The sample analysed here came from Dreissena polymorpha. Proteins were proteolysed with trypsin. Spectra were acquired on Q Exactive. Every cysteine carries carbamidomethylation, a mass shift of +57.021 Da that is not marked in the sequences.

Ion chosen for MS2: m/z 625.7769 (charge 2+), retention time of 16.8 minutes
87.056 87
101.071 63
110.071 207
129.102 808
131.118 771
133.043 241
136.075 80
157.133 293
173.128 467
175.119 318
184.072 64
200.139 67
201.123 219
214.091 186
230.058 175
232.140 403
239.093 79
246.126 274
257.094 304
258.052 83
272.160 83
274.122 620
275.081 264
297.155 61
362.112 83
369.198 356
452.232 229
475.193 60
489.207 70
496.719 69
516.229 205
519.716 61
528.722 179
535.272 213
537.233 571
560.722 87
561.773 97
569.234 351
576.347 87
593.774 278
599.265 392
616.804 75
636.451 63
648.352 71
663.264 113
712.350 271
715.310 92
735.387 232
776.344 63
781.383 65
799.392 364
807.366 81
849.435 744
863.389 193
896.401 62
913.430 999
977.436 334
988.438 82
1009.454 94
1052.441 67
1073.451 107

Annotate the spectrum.
imm(N) 87.056
imm(H) 110.071
imm(C(cam)) 133.043
y1 175.119
y2 232.140
a2 246.126
b2 274.122
CNS internal 362.112
y3 369.198
y4-CH4SO 452.232
b4 475.193
y4 516.229
y9-CH4SO²⁺ 537.233
y9-NH3²⁺ 560.722
y9²⁺ 569.234
precursor-CH4SO²⁺ 593.774
y5 663.264
y6-CH4SO 712.350
y6 776.344
y7-CH4SO 799.392
y7 863.389
y8-CH4SO 913.430
y8 977.436

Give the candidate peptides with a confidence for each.
1. ICNSLM[Oxidation]M[Oxidation]HGR (very high)